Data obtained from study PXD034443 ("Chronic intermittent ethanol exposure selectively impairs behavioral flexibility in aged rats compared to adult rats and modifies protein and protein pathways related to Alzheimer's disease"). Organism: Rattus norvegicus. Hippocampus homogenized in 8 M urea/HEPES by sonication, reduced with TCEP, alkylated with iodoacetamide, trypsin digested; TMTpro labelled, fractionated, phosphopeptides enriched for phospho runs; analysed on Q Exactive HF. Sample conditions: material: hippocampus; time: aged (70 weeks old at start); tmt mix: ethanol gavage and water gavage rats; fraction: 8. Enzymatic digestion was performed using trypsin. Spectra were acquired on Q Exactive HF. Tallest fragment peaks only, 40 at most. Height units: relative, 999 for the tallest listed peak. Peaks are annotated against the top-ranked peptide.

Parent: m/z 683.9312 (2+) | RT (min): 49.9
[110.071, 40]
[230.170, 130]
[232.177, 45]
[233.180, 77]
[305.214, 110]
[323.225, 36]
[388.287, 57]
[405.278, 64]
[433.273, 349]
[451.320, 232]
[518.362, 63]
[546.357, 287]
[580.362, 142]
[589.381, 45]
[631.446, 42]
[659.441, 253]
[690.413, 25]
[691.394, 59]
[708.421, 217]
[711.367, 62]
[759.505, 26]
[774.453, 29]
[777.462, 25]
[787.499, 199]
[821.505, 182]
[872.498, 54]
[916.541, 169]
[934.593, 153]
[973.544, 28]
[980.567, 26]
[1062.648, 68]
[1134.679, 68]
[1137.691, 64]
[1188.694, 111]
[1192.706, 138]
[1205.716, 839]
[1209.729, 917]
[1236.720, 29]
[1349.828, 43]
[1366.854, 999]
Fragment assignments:
m/z 1366.854: parent
m/z 433.273: b1
m/z 546.357: b2
m/z 659.441: b3
m/z 451.320: y1
m/z 708.421: y4
m/z 787.499: b5
m/z 821.505: y5
m/z 916.541: b6
m/z 934.593: y6
m/z 580.362: y2
m/z 305.214: whole tag
m/z 405.278: a1
m/z 518.362: a2
m/z 691.394: y4-NH3
m/z 631.446: a3
m/z 759.505: a5
m/z 690.413: y4-H2O
Putative IDs: {"(tmtpro)-QILGAEK(tmtpro)": 0.98}
Modified residues: a TMTpro tag on the N-terminus and a TMTpro tag on K7 | Error: +0.1 ppm | Share of listed intensity explained: 55% | Backbone bonds with an ion: 5 of 6 | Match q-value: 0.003 | Termini: one end was not made by the enzyme | Order not shown by the fragments: G4-A5